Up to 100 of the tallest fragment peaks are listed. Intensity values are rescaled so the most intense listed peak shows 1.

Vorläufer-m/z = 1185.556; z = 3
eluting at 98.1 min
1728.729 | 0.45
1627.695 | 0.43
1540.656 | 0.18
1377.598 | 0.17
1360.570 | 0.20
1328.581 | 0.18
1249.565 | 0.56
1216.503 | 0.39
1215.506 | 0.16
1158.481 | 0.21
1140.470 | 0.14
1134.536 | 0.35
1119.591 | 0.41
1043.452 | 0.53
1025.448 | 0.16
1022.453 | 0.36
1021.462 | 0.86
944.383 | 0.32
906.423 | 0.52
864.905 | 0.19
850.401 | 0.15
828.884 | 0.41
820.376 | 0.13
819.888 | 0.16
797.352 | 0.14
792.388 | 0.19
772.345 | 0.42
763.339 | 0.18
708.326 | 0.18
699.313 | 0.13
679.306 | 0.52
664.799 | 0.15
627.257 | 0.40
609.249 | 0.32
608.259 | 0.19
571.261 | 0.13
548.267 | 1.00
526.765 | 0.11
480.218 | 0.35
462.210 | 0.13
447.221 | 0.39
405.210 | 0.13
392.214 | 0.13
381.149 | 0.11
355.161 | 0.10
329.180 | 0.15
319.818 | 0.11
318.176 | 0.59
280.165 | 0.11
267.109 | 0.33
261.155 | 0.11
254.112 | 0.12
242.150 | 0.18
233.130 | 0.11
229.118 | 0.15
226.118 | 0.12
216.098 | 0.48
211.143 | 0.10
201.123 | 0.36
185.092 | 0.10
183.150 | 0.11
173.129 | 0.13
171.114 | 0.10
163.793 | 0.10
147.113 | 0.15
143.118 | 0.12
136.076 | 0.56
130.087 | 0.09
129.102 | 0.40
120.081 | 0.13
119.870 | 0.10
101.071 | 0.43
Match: EHNVM[Oxidation]GPYVDGLSQLAVTSYQDIDNLMTEGNK
Probability: 0.99
Competing matches: none in contention
Molecular formula: C151H236N40O55S2
Calculated monoisotopic mass: 3553.6341 Da
Intensity explained: 77%
Bond coverage: 25 of 31
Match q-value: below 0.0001
Order taken from the database: E1-H2, G6-Y8, A16-V17, S19-Q21
Peak assignments:
y(5) 548.267
y(9) 1021.462
y(3) 318.176
imm Y 136.076
y(11) 1249.565
b(9) 1043.452
y(6) 679.306
y(8) 906.423
internal SQ 216.098
y(14) 1627.695
imm Q 101.071
b(14) 2+ 772.345
b(15) 2+ 828.884
y(1)-H2O 129.102
b(5) 627.257
y(4) 447.221
internal LS 201.123
y(10) 1134.536
b(4) 480.218
b(2) 267.109
b(5)-H2O 609.249
b(8) 944.383
b(10) 1158.481
b(11) 2+ 608.259
y(7) 792.388
y(15) 2+ 864.905
b(13) 2+ 708.326
b(12) 1328.581
internal QL 242.150
b(14)-H2O 2+ 763.339
b(9)-H2O 1025.448
b(11) 1215.506
b(15)-H2O 2+ 819.888
internal LSQ 329.180
internal DI 229.118
b(12) 2+ 664.799
y(1) 147.113
b(10)-H2O 1140.470
b(15)-NH3 2+ 820.376
b(13)-H2O 2+ 699.313
internal LS-CO 173.129
b(4)-H2O 462.210
internal GL-CO 143.118
b(3) 381.149
y(2) 261.155
internal GL 171.114
y(1)-NH3 130.087

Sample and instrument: The sample was prepared from Drosophila melanogaster. Protease: trypsin. The fragmentation method was HCD, and the measurements were made on Q Exactive.